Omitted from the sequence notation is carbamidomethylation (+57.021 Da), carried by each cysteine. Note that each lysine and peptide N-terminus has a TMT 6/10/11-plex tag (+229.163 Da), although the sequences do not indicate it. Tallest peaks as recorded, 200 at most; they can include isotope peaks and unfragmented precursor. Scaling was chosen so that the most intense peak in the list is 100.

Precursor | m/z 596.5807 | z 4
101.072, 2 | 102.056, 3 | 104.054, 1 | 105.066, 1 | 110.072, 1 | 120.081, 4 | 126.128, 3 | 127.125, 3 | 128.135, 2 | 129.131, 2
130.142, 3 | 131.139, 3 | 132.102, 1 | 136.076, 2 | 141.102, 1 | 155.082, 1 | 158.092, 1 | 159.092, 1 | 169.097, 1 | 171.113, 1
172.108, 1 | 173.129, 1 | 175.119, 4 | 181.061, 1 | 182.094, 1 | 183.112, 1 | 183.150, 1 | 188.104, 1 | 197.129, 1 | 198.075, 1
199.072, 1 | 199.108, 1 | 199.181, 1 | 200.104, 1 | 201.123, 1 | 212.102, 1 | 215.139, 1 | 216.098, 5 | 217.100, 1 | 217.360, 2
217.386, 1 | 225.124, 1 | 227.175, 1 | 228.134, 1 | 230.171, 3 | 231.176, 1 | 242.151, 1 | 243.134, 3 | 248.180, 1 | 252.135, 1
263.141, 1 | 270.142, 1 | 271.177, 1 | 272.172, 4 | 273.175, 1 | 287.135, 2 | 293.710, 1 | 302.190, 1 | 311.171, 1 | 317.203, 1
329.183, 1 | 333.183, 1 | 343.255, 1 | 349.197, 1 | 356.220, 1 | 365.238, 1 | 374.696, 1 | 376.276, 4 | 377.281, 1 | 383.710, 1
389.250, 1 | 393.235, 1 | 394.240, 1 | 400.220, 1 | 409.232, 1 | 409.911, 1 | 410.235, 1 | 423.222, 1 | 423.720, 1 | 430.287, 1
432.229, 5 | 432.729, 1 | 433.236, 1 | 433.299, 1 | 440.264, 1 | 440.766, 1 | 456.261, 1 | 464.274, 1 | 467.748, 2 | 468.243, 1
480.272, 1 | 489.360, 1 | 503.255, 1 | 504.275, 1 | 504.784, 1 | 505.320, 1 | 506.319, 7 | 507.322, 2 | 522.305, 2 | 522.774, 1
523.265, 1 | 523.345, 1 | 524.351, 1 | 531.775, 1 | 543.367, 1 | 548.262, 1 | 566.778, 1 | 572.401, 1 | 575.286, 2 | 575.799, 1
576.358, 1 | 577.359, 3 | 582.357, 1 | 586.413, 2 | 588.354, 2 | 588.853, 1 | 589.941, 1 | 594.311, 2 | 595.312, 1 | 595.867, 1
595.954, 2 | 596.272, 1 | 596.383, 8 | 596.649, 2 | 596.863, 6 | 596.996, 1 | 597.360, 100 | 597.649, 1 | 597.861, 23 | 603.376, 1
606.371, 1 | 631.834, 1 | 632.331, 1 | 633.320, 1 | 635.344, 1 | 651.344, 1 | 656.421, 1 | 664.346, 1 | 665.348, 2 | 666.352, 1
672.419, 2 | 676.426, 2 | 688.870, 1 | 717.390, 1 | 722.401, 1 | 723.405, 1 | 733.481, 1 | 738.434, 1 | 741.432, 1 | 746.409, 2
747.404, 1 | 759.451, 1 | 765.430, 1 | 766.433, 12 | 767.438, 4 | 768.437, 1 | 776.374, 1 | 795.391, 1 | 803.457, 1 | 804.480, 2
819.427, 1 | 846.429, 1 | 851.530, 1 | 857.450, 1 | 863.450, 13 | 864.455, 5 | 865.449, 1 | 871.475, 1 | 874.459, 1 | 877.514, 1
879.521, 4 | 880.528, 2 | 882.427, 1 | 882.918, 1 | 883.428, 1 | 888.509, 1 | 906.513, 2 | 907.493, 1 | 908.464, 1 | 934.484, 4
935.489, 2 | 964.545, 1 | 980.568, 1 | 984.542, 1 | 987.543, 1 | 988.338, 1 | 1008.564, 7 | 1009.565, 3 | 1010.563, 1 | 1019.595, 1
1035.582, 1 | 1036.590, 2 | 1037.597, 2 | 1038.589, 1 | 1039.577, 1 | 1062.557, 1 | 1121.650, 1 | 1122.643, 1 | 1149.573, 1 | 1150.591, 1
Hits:
1. YLPYLELLSQAPTANAHPR (confidence 0.99)
Modifications: only the fixed ones; Calculated mass: 2382.2899 Da; Cleavages seen: 17 of 18; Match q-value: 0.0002; Source protein: Receptor-type tyrosine-protein phosphatase N2 (Ptprn2, Q63475); Organism: Rattus norvegicus; Precursor neutral mass: 2382.294 Da; Residues whose order the peaks leave open: P12-T13
Annotated peaks: 175.12 y1, 272.17 y2, 409.23 y3, 480.27 y4, 594.31 y5, 665.35 y6, 333.18 y6^2, 863.45 y8, 432.23 y8^2, 934.48 y9, 467.75 y9^2, 1062.56 y10, 531.78 y10^2, 1149.57 y11, 575.29 y11^2, 631.83 y12^2, 393.24 b1, 506.32 b2, 603.38 b3, 766.43 b4, 879.52 b5, 1008.56 b6, 1121.65 b7, 158.09 y1-NH3, 374.70 y7-H2O^2, 846.43 y8-NH3, 423.22 y8-H2O^2, 522.77 y10-H2O^2, 523.27 y10-NH3^2, 566.78 y11-NH3^2, 365.24 a1, 851.53 a5, 980.57 a6, 141.10 internal AP-CO, 169.10 internal AP, 171.11 internal PT-CO, 172.11 internal QA-CO, 173.13 internal LS-CO, 183.11 internal LS-H2O, 188.10 internal SQ-CO, 199.11 internal PT, 199.18 internal LL-CO, 200.10 internal QA, 201.12 internal LS, 215.14 internal LE-CO, 216.10 internal SQ, 225.12 internal LE-H2O, 227.18 internal LL, 243.13 internal LE, 287.14 internal SQA, 311.17 internal LSQ-H2O, 329.18 internal LSQ, 356.22 internal LEL, 400.22 internal LSQA, 101.07 imm. Q, 102.06 imm. E, 110.07 imm. H, 136.08 imm. Y, 230.17 tag ion, 126.13 reporter ion, 127.13 reporter ion, 128.14 reporter ion, 129.13 reporter ion, 130.14 reporter ion, 131.14 reporter ion, 217.10 internal SQ isotope, 231.18 tag ion isotope, 273.18 y2 isotope, 394.24 b1 isotope, 410.24 y3 isotope, 423.72 y8-H2O^2 isotope, 432.73 y8^2 isotope, 507.32 b2 isotope, 595.31 y5 isotope, 632.33 y12^2 isotope, 666.35 y6 isotope, 767.44 b4 isotope, 768.44 b4 2nd isotope, 864.46 y8 isotope, 880.53 b5 isotope, 935.49 y9 isotope, 1009.57 b6 isotope, 1010.56 b6 2nd isotope

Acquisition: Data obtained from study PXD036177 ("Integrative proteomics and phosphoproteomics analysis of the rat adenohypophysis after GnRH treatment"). Sample origin: Rattus norvegicus. Sample conditions: material: adenohypophysis; multiplexed conditions: negative control and GnRH (gonadorelin) treated. Proteins were cut into peptides with trypsin. Mass spectrometer Q Exactive HF, fragmentation HCD.